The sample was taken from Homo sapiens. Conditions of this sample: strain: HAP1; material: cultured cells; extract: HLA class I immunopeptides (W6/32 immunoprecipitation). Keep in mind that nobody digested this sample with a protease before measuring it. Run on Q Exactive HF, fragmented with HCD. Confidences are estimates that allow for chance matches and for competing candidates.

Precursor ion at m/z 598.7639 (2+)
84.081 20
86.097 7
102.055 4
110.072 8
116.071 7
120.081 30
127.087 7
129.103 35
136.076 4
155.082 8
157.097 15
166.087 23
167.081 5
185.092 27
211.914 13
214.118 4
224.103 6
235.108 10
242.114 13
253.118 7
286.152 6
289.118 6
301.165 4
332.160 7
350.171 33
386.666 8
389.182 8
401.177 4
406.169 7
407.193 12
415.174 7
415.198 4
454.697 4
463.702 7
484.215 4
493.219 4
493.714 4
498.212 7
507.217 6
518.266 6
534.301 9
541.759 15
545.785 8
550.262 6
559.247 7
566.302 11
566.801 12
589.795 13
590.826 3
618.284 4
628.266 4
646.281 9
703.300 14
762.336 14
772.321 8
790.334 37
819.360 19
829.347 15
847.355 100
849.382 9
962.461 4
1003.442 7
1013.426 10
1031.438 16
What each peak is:
* 166.087 = y1 +F
* 253.118 = y2 +S
* 350.171 = y3 +P
* 407.193 = y4 +G
* 286.152 = b2 +RE
* 415.198 = b3 +E
* 559.247 = b5 +GS
* 646.281 = b6 +S
* 703.300 = b7 +G
* 790.334 = b8 +S
* 847.355 = b9 +G
* 1031.438 = b11 +PS
* 235.108 = y2-H2O
* 332.160 = y3-H2O
* 389.182 = y4-H2O
* 628.266 = b6-H2O
* 772.321 = b8-H2O
* 386.666 = b8-H2O^2
* 829.347 = b9-H2O
* 415.174 = b9-H2O^2
* 463.702 = b10-H2O^2
* 1013.426 = b11-H2O
* 507.217 = b11-H2O^2
* 618.284 = a6
* 762.336 = a8
* 819.360 = a9
* 1003.442 = a11
* 127.087 = int(GP-CO)
* 155.082 = int(GP)
* 157.097 = int(PS-CO)
* 167.081 = int(PS-H2O)
* 185.092 = int(PS)
* 224.103 = int(SGP-H2O)
* 242.114 = int(SGP)
* 102.055 = imm E
* 120.081 = imm F
Best match: REEGSSGSGPSF (99%)
Modified residues: none
Intensity explained: 68%
Cleavages seen: 9 of 11
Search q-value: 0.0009
Protein match: M-phase inducer phosphatase 3 (CDC25C, P30307)
Position in protein: 10-21
Taxon: Homo sapiens